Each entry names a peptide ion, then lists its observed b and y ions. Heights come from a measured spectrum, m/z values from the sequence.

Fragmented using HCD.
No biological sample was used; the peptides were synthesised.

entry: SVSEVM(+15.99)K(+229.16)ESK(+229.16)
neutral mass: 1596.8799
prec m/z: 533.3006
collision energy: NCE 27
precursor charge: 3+
            MZ  Abundance (%)            ion
============================================
       187.108             17             b2
       274.140              5             b3
       376.276              6             y1
       403.182              5             b4
       463.308             20             y2
       475.308             25           y4²⁺
       548.825             50           y5²⁺
       568.297              4           b8²⁺
       592.350             17             y3
       598.360             33           y6²⁺
       662.881             14           y7²⁺
       706.397            100           y8²⁺

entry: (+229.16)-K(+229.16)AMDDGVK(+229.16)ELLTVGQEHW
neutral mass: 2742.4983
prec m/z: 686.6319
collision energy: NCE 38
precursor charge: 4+
            MZ  Abundance (%)            ion
============================================
       205.097             13             y1
       294.218             12           b1²⁺
       342.156             82             y2
       395.257             13           b3²⁺
       452.770             48           b4²⁺
       471.199             15             y3
       510.283             71           b5²⁺
       511.641             20           b8³⁺
       538.794             18           b6²⁺
       554.655             49           b9³⁺
       587.428             12             b1
       588.328             11           b7²⁺
       592.350             85          b10³⁺
       630.044             66          b11³⁺
       656.279             14             y5
       663.727            100          b12³⁺
       696.750             36          b13³⁺
       715.757             74          b14³⁺
       758.443             42          b15³⁺
       801.457             54          b16³⁺
       831.479             25           b9²⁺
       888.021             26          b10²⁺
       944.563             34          b11²⁺
       995.087             38          b12²⁺
      1019.560             13             b5
      1073.131             14          b14²⁺

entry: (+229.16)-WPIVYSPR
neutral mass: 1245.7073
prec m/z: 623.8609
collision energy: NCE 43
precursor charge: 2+
            MZ  Abundance (%)            ion
============================================
       175.119             40             y1
       272.172             57             y2
       359.204             19             y3
       416.250            100             b1
       513.302              9             b2
       522.267             15             y4
       621.336             16             y5
       626.386             40             b3
       725.455             31             b4
       734.420              7             y6
       831.472             84             y7
       888.518              7             b5
       975.550              3             b6

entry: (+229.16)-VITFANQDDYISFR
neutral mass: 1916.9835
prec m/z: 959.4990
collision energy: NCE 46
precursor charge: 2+
            MZ  Abundance (%)            ion
============================================
       175.119             46             y1
       322.187             10             y2
       329.239            100             b1
       409.219             11             y3
       442.323             41             b2
       522.303              6             y4
       543.370             33             b3
       685.367             37             y5
       690.439             20             b4
       761.476             12             b5
       800.394             14             y6
       875.519              4             b6
       915.421              2             y7
      1118.604              1             b8
      1233.631              2             b9

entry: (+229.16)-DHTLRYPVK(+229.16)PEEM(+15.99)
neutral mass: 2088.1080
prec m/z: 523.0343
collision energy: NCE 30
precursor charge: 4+
            MZ  Abundance (%)            ion
============================================
       166.053              7             y1
       295.096              2             y2
       345.197              3             b1
       426.748              2           b5²⁺
       508.280              2           b6²⁺
       521.191             12             y4
       523.649            100           b9³⁺
       556.000              1          b10³⁺
       599.014             20          b11³⁺
       606.340              2           b8²⁺
       642.028             21          b12³⁺

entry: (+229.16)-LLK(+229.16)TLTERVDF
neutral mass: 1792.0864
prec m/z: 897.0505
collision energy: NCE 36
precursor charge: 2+
            MZ  Abundance (%)            ion
============================================
       166.086              3             y1
       343.254             33             b1
       456.338             13             b2
       514.368              4           b5²⁺
       536.283             20             y4
       564.891              7           b6²⁺
       629.413              8           b7²⁺
       707.463             28           b8²⁺
       725.927              8          y10²⁺
       756.997              8           b9²⁺
       766.373              5             y6
       813.596             11             b3
       814.511            100          b10²⁺
       879.457              4             y7
       914.644              4             b4
       980.505              7             y8
      1027.728              3             b5
      1257.818              7             b7
      1337.763              8             y9
      1450.847              4            y10